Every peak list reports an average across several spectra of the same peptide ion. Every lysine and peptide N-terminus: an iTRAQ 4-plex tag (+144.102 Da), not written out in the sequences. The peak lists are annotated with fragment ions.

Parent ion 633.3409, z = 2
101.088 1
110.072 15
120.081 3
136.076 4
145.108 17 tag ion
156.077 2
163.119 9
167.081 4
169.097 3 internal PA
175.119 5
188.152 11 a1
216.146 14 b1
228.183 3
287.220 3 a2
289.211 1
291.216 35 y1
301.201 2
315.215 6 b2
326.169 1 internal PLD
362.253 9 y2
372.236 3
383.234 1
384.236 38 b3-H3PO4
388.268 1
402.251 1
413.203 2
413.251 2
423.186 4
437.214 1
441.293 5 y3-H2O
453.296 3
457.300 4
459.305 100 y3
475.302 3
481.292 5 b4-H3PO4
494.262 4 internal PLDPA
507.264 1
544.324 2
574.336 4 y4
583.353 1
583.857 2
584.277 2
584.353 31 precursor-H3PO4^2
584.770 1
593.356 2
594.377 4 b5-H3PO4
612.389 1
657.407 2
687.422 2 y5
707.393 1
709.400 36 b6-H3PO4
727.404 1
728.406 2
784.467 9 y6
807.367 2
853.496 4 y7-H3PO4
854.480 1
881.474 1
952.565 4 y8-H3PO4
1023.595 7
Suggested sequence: AVS[+79.9663]PLDPAK, probability 0.99
Calculated monoisotopic mass: 1264.6672 Da
Matched intensity: 77%
Protein: AT-rich interactive domain-containing protein 5B (Arid5b, Q8BM75)
Order taken from the database: none

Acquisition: Sample source (organism): Mus musculus. Fragmentation technique: HCD.